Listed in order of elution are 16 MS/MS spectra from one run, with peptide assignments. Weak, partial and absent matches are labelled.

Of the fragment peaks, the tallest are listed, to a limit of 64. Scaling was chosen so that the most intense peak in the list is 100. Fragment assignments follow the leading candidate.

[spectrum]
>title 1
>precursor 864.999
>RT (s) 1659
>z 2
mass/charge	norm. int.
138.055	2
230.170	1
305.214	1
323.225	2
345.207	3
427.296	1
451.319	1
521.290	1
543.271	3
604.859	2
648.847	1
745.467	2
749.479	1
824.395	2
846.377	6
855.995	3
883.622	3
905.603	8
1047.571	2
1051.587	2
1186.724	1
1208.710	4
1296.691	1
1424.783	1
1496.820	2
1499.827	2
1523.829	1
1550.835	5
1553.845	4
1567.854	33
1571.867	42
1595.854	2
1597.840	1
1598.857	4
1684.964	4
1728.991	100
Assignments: 451.319: y1 | 883.622: y2 | 1208.710: y5 | 604.859: y5^2 | 521.290: b2 | 846.377: b5 | 855.995: precursor-H2O^2 | 1728.991: precursor | 305.214: tag ion
Proposed peptides:
- (tmtpro)-TDTSDK(tmtpro)K(tmtpro) with a sodium ion in place of a proton (+21.982 Da) (unlocalised)	toss-up

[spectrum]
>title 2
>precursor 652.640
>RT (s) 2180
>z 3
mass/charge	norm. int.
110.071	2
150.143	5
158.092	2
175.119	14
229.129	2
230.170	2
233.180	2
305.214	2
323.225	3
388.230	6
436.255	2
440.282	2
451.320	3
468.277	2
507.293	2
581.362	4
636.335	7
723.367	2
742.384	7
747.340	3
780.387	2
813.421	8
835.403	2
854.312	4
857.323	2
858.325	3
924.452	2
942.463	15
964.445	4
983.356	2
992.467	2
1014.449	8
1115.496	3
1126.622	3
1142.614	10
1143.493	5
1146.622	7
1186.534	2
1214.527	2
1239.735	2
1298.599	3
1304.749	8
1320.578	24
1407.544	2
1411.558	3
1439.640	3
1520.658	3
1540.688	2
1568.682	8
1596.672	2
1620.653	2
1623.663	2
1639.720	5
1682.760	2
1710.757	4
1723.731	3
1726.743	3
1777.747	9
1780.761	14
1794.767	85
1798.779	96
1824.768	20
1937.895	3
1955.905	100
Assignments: 175.119: y1 | 388.230: y4 | 742.384: y8 | 813.421: y9 | 942.463: y10 | 1320.578: y14 | 1520.658: y16 | 436.255: b1 | 507.293: b2 | 636.335: b3 | 723.367: b4 | 780.387: b5 | 1014.449: b7 | 1143.493: b8 | 1214.527: b9 | 1439.640: b12 | 1568.682: b13 | 1639.720: b14 | 1710.757: b15 | 158.092: y1-NH3 | 229.129: y2-NH3 | 924.452: y10-H2O | 1115.496: a8 | 1186.534: a9 | 1540.688: a13 | 1682.760: a15 | 1955.905: precursor | 305.214: tag ion
Proposed peptides:
- (tmtpro)-MAESGPDEAPAGEAAAR + a sodium ion in place of a proton (+21.982 Da) (site open)	very likely
Species: Rattus norvegicus

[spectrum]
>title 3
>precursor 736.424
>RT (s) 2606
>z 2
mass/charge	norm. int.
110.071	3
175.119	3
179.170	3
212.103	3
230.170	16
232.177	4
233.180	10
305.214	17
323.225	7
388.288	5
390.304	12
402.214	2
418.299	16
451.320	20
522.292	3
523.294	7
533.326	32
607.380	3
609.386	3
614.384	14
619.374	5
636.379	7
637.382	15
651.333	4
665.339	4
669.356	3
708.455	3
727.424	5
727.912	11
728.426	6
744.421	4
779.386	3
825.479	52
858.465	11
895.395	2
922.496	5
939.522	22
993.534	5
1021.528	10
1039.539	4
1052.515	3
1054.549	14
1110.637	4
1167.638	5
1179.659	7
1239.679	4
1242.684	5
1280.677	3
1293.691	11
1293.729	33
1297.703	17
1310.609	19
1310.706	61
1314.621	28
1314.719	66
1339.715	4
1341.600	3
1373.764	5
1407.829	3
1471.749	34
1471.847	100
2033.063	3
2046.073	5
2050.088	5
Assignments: 451.320: y1 | 614.384: y2 | 728.426: y3 | 825.479: y4 | 939.522: y5 | 1054.549: y6 | 418.299: b1 | 533.326: b2 | 744.421: b4 | 858.465: b5 | 1021.528: b6 | 922.496: y5-NH3 | 390.304: a1 | 619.374: a3 | 993.534: a6 | 727.424: precursor-H2O^2 | 727.912: precursor-NH3^2 | 1471.847: precursor | 305.214: tag ion
Proposed peptides:
- (tmtpro)-IDNPNYK(tmtpro)	near certain
Intensity explained: 45%
Species: Rattus norvegicus
Peptide ends: one end was not made by the enzyme

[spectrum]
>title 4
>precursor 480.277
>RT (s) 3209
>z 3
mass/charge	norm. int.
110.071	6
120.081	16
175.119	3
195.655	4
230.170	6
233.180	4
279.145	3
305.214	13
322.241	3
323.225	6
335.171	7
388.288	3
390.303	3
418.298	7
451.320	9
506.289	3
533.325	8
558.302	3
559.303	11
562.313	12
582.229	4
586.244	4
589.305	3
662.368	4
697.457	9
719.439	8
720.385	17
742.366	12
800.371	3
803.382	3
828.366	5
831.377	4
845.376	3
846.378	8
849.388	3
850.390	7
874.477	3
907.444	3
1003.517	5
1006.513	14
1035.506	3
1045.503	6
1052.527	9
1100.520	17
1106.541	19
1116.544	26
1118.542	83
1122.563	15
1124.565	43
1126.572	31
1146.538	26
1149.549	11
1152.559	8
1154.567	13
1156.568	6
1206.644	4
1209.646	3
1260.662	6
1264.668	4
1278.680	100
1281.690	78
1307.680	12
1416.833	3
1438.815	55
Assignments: no assignments
Proposed peptides: none found

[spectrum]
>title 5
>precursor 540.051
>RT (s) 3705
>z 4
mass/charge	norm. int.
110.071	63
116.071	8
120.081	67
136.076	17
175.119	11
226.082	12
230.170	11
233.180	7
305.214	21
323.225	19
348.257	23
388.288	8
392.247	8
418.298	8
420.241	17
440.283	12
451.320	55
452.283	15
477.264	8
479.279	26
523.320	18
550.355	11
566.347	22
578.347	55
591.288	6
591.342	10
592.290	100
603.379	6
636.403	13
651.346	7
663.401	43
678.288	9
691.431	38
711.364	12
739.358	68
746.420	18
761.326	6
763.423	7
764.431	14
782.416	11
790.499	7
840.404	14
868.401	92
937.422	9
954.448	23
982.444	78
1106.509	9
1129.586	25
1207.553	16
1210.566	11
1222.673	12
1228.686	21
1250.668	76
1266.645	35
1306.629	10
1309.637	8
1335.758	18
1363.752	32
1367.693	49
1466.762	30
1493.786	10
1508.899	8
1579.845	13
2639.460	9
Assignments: 451.320: y1 | 566.347: y2 | 663.401: y3 | 1129.586: y7 | 1266.645: y8 | 1367.693: y9 | 1466.762: y10 | 1579.845: y11 | 392.247: b1 | 479.279: b2 | 578.347: b3 | 691.431: b4 | 790.499: b5 | 1250.668: b9 | 1363.752: b10 | 550.355: a3 | 1222.673: a9 | 1335.758: a10 | 110.071: Imm-H | 305.214: tag ion
Proposed peptides:
- (tmtpro)-SSVLVTHAELMPDK(tmtpro) and a sodium ion in place of a proton (+21.982 Da), position not fixed by the fragments	very likely

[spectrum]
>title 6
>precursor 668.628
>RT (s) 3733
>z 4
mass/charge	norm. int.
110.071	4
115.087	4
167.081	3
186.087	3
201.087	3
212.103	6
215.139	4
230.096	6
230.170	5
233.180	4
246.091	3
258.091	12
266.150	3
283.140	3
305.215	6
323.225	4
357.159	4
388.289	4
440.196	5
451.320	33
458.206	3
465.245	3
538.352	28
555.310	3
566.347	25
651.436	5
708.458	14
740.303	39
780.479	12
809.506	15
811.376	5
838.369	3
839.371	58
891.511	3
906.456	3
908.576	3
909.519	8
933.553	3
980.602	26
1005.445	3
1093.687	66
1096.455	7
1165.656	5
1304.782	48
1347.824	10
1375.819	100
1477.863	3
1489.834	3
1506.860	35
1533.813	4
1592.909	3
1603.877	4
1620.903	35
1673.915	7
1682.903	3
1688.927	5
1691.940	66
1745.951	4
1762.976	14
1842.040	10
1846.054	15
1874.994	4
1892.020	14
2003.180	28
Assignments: 451.320: y1 | 566.347: y2 | 780.479: y4 | 909.519: y5 | 980.602: b3 | 1093.687: b4 | 1304.782: b6 | 1375.819: b7 | 1506.860: b8 | 1620.903: b9 | 1691.940: b10 | 1762.976: b11 | 1892.020: b12 | 891.511: y5-H2O | 1489.834: b8-NH3 | 1603.877: b9-NH3 | 1673.915: b10-H2O | 1745.951: b11-NH3 | 1874.994: b12-NH3 | 1347.824: a7 | 1592.909: a9 | 186.087: internal NA | 201.087: internal AE | 212.103: internal PN | 215.139: internal IT | 246.091: internal MN | 283.140: internal PNA | 305.215: tag ion
Proposed peptides:
- (tmtpro)-K(tmtpro)QDLPNAMNAAEITDK(tmtpro)	near certain
Intensity explained: 63%
Peptide ends: one end was not made by the enzyme

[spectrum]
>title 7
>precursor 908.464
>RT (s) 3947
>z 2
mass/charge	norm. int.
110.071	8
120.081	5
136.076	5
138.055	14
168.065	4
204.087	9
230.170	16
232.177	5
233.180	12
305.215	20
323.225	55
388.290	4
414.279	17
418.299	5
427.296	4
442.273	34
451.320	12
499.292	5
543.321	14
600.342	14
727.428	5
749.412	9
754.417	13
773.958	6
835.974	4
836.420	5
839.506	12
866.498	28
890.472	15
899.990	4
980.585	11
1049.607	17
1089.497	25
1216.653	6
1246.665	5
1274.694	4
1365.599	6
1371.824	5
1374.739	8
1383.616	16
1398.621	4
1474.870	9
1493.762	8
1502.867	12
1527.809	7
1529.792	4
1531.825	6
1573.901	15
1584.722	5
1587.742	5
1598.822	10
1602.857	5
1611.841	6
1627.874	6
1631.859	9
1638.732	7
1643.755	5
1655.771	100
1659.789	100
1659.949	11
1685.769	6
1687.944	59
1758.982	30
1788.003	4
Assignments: no assignments
Proposed peptides: unassigned

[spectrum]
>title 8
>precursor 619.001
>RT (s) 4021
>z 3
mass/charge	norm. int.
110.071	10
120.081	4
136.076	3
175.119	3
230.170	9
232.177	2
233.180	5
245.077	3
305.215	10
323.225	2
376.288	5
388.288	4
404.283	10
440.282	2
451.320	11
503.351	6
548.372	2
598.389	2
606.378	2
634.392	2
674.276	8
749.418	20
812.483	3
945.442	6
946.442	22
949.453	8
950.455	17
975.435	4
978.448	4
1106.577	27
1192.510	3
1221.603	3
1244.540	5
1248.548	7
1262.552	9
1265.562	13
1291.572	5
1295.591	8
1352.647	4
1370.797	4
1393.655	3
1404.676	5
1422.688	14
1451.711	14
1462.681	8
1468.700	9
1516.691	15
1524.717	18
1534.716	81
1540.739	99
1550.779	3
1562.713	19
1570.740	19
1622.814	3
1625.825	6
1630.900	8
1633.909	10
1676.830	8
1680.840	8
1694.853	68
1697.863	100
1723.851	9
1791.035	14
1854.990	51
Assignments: 451.320: y1 | 1106.577: y6 | 1221.603: y7 | 1352.647: y8 | 1451.711: y9 | 404.283: b1 | 503.351: b2 | 634.392: b3 | 749.418: b4 | 1404.676: b9 | 376.288: a1 | 1854.990: precursor | 136.076: Imm-Y | 305.215: tag ion
Proposed peptides:
- (tmtpro)-VVMDYNNLEK(tmtpro) and a sodium ion in place of a proton (+21.982 Da), position not fixed by the fragments	toss-up

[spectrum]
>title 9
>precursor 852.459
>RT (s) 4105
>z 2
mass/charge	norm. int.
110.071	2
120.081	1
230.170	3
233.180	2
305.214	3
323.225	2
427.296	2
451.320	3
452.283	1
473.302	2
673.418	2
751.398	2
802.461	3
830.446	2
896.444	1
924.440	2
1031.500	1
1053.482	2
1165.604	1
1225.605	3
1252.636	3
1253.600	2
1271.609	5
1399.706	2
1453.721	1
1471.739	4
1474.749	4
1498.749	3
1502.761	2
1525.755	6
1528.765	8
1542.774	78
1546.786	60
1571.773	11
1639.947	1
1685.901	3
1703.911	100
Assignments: 451.320: y1 | 802.461: y4 | 1165.604: y7 | 1252.636: y8 | 452.283: b1 | 1053.482: b6 | 1253.600: b8 | 1225.605: a8 | 1703.911: precursor | 120.081: Imm-F | 305.214: tag ion
Proposed peptides:
- (tmtpro)-FSSFEETVK(tmtpro) and a sodium ion in place of a proton (+21.982 Da), position not fixed by the fragments	toss-up

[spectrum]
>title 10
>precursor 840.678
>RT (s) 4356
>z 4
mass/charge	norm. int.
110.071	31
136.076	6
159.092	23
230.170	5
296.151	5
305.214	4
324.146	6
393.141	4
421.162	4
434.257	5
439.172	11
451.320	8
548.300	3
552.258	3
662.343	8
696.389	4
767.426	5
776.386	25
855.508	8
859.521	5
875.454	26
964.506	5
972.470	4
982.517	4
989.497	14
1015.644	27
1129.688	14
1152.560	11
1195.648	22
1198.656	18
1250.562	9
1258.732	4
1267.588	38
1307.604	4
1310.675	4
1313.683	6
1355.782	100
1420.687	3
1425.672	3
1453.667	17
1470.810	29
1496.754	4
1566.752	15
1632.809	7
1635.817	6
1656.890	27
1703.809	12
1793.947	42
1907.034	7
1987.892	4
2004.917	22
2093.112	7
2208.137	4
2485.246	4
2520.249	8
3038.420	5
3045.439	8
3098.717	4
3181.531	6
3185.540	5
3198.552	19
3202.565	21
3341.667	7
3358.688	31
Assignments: 434.257: b1 | 548.300: b2 | 662.343: b3 | 776.386: b4 | 875.454: b5 | 989.497: b6 | 1152.560: b7 | 1267.588: b8 | 1453.667: b9 | 1566.752: b10 | 1703.809: b11 | 2004.917: b13 | 972.470: b6-NH3 | 1250.562: b8-NH3 | 1987.892: b13-NH3 | 1425.672: a9 | 393.141: internal NYD | 439.172: internal HWD | 552.258: internal DWIH | 110.071: Imm-H | 136.076: Imm-Y | 159.092: Imm-W | 305.214: tag ion
Proposed peptides:
- (tmtpro)-ENNNVNYDWIHWDPENPYK(tmtpro)FR picked at isotope +1	very likely
Intensity explained: 37%
Species: Rattus norvegicus

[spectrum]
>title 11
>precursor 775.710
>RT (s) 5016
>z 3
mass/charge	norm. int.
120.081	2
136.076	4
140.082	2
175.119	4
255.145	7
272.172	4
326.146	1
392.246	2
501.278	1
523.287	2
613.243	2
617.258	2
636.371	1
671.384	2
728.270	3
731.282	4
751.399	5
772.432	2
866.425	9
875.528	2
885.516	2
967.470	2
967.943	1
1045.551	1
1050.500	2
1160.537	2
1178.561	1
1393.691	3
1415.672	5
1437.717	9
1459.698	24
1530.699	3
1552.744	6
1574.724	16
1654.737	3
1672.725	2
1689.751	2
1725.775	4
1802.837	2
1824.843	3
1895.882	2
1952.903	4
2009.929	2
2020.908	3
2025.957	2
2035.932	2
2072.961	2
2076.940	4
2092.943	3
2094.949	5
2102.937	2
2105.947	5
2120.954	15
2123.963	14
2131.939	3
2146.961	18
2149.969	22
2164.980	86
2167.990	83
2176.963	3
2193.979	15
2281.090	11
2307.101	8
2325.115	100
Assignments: no assignments
Proposed peptides: no peptide assigned

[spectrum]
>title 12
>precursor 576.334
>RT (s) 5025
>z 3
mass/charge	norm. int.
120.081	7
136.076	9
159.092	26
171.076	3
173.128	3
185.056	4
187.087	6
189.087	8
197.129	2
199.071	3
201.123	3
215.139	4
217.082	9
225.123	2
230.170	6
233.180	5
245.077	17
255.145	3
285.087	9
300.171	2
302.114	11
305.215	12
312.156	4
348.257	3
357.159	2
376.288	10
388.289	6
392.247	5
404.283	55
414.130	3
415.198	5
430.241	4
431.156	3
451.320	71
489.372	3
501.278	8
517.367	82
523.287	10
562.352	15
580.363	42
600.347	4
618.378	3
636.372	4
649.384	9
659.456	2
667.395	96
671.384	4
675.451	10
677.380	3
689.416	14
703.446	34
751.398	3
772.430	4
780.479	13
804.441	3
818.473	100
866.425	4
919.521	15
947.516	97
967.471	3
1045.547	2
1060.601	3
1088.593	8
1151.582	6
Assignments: 451.320: y1 | 580.363: y2 | 667.395: y3 | 780.479: y4 | 404.283: b1 | 517.367: b2 | 703.446: b3 | 818.473: b4 | 947.516: b5 | 1060.601: b6 | 562.352: y2-H2O | 649.384: y3-H2O | 376.288: a1 | 489.372: a2 | 675.451: a3 | 919.521: a5 | 173.128: internal LS-CO | 189.087: internal SE-CO | 199.071: internal SE-H2O | 201.123: internal LS | 217.082: internal SE | 245.077: internal DE | 300.171: internal LW | 302.114: internal WD | 415.198: internal LWD | 431.156: internal WDE | 159.092: Imm-W | 305.215: tag ion
Proposed peptides:
- (tmtpro)-VLWDELSEK(tmtpro)	near certain
Intensity explained: 82%
Species: Rattus norvegicus
Peptide ends: one end was not made by the enzyme

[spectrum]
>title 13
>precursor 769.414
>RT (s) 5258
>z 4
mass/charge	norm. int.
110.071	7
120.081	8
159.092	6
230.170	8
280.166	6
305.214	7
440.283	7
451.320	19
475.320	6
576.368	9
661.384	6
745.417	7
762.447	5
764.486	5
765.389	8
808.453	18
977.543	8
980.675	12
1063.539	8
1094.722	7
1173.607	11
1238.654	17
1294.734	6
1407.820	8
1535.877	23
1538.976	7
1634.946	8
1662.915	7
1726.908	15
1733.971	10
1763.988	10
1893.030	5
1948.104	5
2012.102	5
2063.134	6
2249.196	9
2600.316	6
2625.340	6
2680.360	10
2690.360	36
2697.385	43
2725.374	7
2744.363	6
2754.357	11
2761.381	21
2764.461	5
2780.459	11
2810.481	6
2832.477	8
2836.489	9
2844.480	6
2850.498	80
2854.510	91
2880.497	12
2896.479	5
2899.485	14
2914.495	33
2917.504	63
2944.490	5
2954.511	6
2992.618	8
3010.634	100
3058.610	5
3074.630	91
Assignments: 451.320: y1 | 980.675: y3 | 1094.722: y4 | 2012.102: y11 | 2600.316: y16 | 475.320: b2 | 576.368: b3 | 762.447: b4 | 1063.539: b7 | 1733.971: y9-CH4SO | 1893.030: y10-H2O | 1948.104: y11-CH4SO | 2063.134: y12-CH4SO | 2249.196: y14-CH4SO | 3074.630: precursor | 159.092: Imm-W | 305.214: tag ion
Proposed peptides:
- (tmtpro)-GITWGEDTLM(ox)EYLENPK(tmtpro)K(tmtpro) with a sodium ion in place of a proton (+21.982 Da); the site is not settled	toss-up

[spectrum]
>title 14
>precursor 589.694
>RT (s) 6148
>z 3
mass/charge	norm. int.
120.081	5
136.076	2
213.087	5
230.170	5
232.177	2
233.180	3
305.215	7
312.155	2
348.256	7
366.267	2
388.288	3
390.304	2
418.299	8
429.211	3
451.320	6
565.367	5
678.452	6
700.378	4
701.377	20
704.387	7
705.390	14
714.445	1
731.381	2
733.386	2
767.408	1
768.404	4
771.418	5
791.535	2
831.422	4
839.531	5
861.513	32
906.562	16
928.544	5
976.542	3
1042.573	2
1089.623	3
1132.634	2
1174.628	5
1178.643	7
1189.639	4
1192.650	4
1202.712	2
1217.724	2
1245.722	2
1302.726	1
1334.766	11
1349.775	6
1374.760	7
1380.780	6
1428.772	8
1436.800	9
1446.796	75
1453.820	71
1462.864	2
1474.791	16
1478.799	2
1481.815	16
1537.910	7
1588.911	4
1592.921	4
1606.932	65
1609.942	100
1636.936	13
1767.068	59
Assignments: 451.320: y1 | 839.531: y5 | 976.542: y6 | 1089.623: y7 | 1202.712: y8 | 1349.775: y9 | 418.299: b1 | 565.367: b2 | 678.452: b3 | 791.535: b4 | 928.544: b5 | 1132.634: b7 | 1245.722: b8 | 390.304: a1 | 1217.724: a8 | 1767.068: precursor | 120.081: Imm-F | 305.215: tag ion
Proposed peptides:
- (tmtpro)-LFLIDFGLAK(tmtpro), carrying a sodium ion in place of a proton (+21.982 Da) at an undetermined site	toss-up

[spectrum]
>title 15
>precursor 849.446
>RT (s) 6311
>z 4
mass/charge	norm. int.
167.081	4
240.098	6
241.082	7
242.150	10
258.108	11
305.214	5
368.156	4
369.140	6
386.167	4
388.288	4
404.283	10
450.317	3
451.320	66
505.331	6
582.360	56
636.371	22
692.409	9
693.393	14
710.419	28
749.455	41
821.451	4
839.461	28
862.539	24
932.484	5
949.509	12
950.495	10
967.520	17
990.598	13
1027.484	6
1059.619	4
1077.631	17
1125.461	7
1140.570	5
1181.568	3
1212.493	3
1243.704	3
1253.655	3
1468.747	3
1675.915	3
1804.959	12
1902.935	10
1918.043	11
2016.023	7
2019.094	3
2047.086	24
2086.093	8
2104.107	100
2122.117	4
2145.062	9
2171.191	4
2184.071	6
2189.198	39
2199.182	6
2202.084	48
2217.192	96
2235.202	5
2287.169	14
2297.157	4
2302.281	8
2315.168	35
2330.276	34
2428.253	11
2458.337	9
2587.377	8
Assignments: 451.320: y1 | 582.360: y2 | 710.419: y3 | 839.461: y4 | 967.520: y5 | 404.283: b1 | 505.331: b2 | 636.371: b3 | 749.455: b4 | 862.539: b5 | 990.598: b6 | 1077.631: b7 | 1902.935: b13 | 2016.023: b14 | 2145.062: b15 | 2202.084: b16 | 2315.168: b17 | 2428.253: b18 | 692.409: y3-H2O | 693.393: y3-NH3 | 821.451: y4-H2O | 949.509: y5-H2O | 950.495: y5-NH3 | 1059.619: b7-H2O | 1243.704: b9-H3PO4 | 1675.915: b12-H3PO4 | 1804.959: b13-H3PO4 | 1918.043: b14-H3PO4 | 2047.086: b15-H3PO4 | 2104.107: b16-H3PO4 | 2184.071: b16-H2O | 2217.192: b17-H3PO4 | 2297.157: b17-H2O | 2330.276: b18-H3PO4 | 2458.337: b19-H3PO4 | 2587.377: b20-H3PO4 | 2287.169: a17 | 240.098: internal QE-H2O | 242.150: internal LQ | 258.108: internal QE | 368.156: internal QEQ-H2O | 386.167: internal QEQ | 305.214: tag ion
Proposed peptides:
- (tmtpro)-VTMILQSPS(ph)FREELEGLIQEQMK(tmtpro)	likely
- (tmtpro)-VTMILQS(ph)PSFREELEGLIQEQMK(tmtpro)	long shot
The doubt is over which residue is modified.
Species: Rattus norvegicus

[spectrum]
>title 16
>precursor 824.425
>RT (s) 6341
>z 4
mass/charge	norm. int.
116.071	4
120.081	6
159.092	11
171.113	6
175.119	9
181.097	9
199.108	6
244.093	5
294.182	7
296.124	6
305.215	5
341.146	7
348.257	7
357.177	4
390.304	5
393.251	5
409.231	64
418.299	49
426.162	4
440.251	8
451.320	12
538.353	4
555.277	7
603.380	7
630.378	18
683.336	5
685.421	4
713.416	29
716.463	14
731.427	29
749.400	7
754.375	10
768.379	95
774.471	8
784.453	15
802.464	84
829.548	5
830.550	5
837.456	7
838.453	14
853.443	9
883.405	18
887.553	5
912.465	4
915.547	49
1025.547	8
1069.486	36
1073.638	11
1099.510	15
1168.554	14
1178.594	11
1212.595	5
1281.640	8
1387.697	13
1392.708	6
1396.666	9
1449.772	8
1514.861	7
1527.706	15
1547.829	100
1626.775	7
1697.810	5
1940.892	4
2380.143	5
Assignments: 175.119: y1 | 409.231: y3 | 768.379: y6 | 883.405: y7 | 1069.486: y8 | 1168.554: y9 | 1281.640: y10 | 1396.666: y11 | 1527.706: y12 | 1626.775: y13 | 1697.810: y14 | 1940.892: y17 | 2380.143: y21 | 418.299: b1 | 630.378: b3 | 731.427: b4 | 802.464: b5 | 915.547: b6 | 713.416: b4-H2O | 784.453: b5-H2O | 390.304: a1 | 774.471: a5 | 887.553: a6 | 171.113: internal AV | 181.097: internal PT-H2O | 199.108: internal PT | 244.093: internal QN(deam) | 357.177: internal LQN(deam) | 440.251: internal PTLQ | 555.277: internal PTLQN(deam) | 120.081: Imm-F | 159.092: Imm-W | 305.215: tag ion
Proposed peptides:
- (tmtpro)-LPDTALPTLQN(deam)GAAVMDLVWDPFDPHR	very likely
Intensity explained: 66%

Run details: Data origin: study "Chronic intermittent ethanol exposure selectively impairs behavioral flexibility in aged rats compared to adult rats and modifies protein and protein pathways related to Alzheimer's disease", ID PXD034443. The sample material stems from Rattus norvegicus. The sample: material: hippocampus; time: aged (70 weeks old at start); tmt mix: ethanol gavage and water gavage rats; fraction: 4. The sample was digested using trypsin. The instrument in this experiment was Q Exactive HF.